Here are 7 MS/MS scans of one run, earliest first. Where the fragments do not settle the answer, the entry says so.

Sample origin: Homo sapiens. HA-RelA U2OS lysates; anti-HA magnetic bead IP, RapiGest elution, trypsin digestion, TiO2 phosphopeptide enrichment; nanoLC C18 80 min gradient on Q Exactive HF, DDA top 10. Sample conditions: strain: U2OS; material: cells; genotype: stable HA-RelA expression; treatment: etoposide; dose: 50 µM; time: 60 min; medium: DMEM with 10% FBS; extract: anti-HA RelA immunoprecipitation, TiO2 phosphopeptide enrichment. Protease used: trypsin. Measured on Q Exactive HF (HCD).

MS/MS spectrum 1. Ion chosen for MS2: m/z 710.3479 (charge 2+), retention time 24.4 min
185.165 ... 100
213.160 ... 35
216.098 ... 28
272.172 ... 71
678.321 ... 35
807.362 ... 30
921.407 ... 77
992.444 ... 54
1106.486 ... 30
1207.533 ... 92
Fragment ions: nothing assigned
ID: unidentified

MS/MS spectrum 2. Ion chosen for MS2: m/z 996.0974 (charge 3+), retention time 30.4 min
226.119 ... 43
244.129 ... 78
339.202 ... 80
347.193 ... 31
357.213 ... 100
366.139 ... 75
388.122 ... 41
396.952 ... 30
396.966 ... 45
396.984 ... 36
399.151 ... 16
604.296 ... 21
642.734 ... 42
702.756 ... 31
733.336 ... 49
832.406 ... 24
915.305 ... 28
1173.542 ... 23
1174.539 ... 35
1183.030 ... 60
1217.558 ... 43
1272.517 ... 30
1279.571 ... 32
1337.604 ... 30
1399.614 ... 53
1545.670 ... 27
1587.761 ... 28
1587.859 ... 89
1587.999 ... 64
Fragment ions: 226.12: b2-H2O | 244.13: b2 | 339.20: b3-H2O | 347.19: y3 | 357.21: b3 | 604.30: y5 | 733.34: y6 | 832.41: y7 | 1173.54: y11-H3PO4 | 1174.54: y11-H3PO4+i
ID: DKLPSTAEVKEDS[Phospho]AYGS[Phospho]QSVEQEAEK as its M+1 isotope (0.25); alternatively DKLPSTAEVKEDS[Phospho]AYGSQS[Phospho]VEQEAEK as its M+1 isotope (0.15); alternatively DKLPSTAEVKEDSAY[Phospho]GSQS[Phospho]VEQEAEK as its M+1 isotope (0.15); alternatively DKLPSTAEVKEDSAY[Phospho]GS[Phospho]QSVEQEAEK as its M+1 isotope (0.10); alternatively another sequence or form (0.35)
Same sequence; the site is what is uncertain.

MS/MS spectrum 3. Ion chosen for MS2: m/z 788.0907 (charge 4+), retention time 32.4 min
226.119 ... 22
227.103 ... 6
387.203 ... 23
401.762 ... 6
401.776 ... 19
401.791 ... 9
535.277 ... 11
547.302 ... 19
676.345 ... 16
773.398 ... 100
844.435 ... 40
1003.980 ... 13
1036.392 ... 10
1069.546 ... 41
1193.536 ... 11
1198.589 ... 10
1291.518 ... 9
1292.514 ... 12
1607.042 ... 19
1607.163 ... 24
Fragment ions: 226.12: int(PQ) | 227.10: int(EP) | 387.20: y6²⁺ | 535.28: y9²⁺ | 547.30: y4 | 676.35: y5 | 773.40: y6 | 844.44: y7 | 1003.98: y17-H3PO4²⁺ | 1069.55: y9 | 1198.59: y10 | 1292.51: b24-H2O²⁺
ID: DSGEEAAEPSAPSRT[Phospho]PQC[Carbamidomethyl]EPQAPEMLQR as its M+1 isotope (0.55); alternatively DSGEEAAEPSAPS[Phospho]RTPQC[Carbamidomethyl]EPQAPEMLQR as its M+1 isotope (0.30); alternatively another sequence or form (0.15)
Same sequence; the site is what is uncertain.
Species: Homo sapiens

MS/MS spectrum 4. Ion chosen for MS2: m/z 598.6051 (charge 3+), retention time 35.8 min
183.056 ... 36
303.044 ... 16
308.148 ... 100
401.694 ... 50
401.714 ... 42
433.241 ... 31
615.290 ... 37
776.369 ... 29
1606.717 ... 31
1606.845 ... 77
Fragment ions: nothing assigned
ID: no confident match

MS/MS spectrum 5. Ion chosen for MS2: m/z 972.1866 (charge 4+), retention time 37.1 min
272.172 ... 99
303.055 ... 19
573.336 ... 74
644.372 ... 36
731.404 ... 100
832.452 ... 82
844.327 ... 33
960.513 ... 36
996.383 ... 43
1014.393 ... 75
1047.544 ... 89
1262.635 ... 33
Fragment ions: 272.17: y2 | 573.34: y5 | 644.37: y6 | 731.40: y7 | 832.45: y8 | 844.33: b8 | 960.51: y9 | 1014.39: b10-H3PO4 | 1047.54: y10 | 1262.64: y12
ID: GSVSHSEC[Carbamidomethyl]ST[Phospho]PPQSPLNIDTLSSC[Carbamidomethyl]SQSQTSASTLPR as its M+2 isotope (0.35); alternatively GSVSHSEC[Carbamidomethyl]STPPQS[Phospho]PLNIDTLSSC[Carbamidomethyl]SQSQTSASTLPR as its M+2 isotope (0.25); alternatively GSVSHSEC[Carbamidomethyl]S[Phospho]TPPQSPLNIDTLSSC[Carbamidomethyl]SQSQTSASTLPR as its M+2 isotope (0.20); alternatively another sequence or form (0.20)
Same sequence; the site is what is uncertain.

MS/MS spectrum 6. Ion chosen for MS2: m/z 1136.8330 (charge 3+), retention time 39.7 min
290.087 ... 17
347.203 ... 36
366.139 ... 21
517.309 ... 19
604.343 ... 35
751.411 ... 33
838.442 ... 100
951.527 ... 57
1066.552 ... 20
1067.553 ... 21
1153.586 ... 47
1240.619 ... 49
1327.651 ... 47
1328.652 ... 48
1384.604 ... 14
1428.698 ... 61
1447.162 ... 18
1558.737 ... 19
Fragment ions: 347.20: y3 | 517.31: y5 | 604.34: y6 | 751.41: y7 | 838.44: y8 | 951.53: y9 | 1066.55: y10 | 1067.55: y10+i | 1153.59: y11 | 1240.62: y12 | 1327.65: y13 | 1328.65: y13+i | 1428.70: y14
ID: SLTDPS[Phospho]QESHTEAISDAETSSSDISFSGIATR as its M+2 isotope (0.20); alternatively S[Phospho]LTDPSQESHTEAISDAETSSSDISFSGIATR as its M+2 isotope (0.20); alternatively SLTDPSQES[Phospho]HTEAISDAETSSSDISFSGIATR as its M+2 isotope (0.15); alternatively SLTDPSQESHTEAIS[Phospho]DAETSSSDISFSGIATR as its M+2 isotope (0.15); alternatively another sequence or form (0.30)
Same sequence; the site is what is uncertain.

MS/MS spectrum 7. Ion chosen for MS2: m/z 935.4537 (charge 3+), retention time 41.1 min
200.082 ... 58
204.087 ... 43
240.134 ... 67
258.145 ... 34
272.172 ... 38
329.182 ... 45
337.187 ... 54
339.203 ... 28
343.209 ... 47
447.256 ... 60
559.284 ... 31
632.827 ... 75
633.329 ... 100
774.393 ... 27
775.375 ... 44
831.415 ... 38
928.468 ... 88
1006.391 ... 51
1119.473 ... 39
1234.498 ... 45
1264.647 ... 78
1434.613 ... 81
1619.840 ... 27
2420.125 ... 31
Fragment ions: 240.13: b3-H2O | 258.15: b3 | 329.18: b4 | 343.21: y3 | 632.83: y13-H3PO4²⁺ | 633.33: y13-H3PO4²⁺+i | 774.39: y7 | 831.42: y8 | 928.47: y9 | 1264.65: y13-H3PO4
ID: ASVAVSSFEHAGPSLPGLS[Phospho]PGAC[Carbamidomethyl]SLPAR as its M+2 isotope (0.90)
Mods: phosphorylation on S19 and carbamidomethylation on C23; Bonds covered: 6 of 27; Species: Homo sapiens; Order taken from the database: A1-V3, V5-S19, A22-L25, P26-R28